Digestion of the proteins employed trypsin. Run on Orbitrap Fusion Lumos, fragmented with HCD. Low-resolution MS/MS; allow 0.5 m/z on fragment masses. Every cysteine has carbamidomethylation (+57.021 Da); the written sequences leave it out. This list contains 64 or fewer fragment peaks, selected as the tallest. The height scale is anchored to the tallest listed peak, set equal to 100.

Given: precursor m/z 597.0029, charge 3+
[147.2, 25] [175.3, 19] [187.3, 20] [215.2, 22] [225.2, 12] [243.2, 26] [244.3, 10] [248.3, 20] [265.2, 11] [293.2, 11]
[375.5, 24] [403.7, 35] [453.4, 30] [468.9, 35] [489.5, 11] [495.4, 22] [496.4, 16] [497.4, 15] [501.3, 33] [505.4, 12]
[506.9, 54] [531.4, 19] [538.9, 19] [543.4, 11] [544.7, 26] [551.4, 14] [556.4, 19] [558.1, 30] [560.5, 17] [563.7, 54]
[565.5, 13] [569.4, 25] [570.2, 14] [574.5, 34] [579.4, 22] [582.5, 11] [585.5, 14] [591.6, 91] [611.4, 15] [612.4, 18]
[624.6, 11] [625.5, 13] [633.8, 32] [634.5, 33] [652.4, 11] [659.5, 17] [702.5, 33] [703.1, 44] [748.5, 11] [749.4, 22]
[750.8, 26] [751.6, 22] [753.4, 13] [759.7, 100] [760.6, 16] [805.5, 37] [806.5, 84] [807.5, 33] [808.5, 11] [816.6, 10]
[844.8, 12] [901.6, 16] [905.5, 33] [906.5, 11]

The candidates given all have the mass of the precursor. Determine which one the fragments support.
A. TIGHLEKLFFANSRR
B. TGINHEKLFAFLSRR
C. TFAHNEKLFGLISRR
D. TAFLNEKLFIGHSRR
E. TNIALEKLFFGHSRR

TGINHEKLFAFLSRR, candidate B.

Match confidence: 99%
What each peak is: 175.3: y1, 468.9: y11+++, 505.4: y8++, 506.9: y12+++, 531.4: y4, 556.4: b10++, 563.7: y14+++, 569.4: y9++, 633.8: y10++, 652.4: b6, 702.5: y11++, 749.4: y6, 759.7: y12++, 844.8: y14++